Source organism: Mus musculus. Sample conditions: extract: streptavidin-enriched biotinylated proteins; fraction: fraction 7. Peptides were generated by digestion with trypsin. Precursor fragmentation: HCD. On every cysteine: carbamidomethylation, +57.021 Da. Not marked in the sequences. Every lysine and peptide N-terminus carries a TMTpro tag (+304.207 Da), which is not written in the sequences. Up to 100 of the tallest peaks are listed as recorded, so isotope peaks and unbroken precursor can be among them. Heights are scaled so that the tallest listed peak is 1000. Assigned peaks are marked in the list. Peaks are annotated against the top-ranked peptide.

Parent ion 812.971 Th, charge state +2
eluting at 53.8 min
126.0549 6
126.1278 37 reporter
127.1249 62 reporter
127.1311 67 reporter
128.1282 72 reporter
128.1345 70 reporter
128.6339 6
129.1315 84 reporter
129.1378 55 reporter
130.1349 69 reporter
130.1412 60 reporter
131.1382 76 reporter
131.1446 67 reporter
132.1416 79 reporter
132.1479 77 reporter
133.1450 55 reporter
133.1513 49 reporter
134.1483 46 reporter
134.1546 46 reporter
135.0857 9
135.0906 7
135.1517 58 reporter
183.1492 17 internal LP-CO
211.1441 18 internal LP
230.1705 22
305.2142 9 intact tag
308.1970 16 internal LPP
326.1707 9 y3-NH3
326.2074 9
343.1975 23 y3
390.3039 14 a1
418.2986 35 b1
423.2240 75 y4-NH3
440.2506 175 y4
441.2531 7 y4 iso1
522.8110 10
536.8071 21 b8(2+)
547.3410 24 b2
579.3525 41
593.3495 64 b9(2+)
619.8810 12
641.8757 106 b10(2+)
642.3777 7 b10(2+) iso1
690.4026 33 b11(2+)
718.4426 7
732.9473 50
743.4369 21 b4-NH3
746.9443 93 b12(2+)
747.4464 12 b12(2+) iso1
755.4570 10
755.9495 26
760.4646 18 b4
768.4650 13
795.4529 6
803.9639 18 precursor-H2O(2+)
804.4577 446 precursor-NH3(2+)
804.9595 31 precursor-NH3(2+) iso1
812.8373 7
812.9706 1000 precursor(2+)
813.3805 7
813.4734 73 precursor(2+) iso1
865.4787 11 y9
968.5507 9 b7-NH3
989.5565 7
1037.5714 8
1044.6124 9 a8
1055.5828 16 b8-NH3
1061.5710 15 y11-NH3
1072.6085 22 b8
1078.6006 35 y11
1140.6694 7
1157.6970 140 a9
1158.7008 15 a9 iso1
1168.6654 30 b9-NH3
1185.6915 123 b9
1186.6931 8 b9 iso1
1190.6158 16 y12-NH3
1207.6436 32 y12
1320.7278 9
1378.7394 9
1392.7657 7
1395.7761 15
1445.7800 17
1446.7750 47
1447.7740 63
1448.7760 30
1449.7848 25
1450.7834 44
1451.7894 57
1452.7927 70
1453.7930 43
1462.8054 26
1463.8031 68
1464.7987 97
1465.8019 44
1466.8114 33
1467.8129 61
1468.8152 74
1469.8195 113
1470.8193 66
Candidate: IEGRPGASLPPLN
Probability correct: 99%
Mods: only the fixed ones
Monoisotopic mass: 1623.9269 Da
Share of listed intensity explained: 76%
Bonds covered: 8 of 12
Observed mass: 1623.927 Da
Cleavage: one end was not made by the enzyme
Order not fixed by the main ion series: G3-R4, P5-S8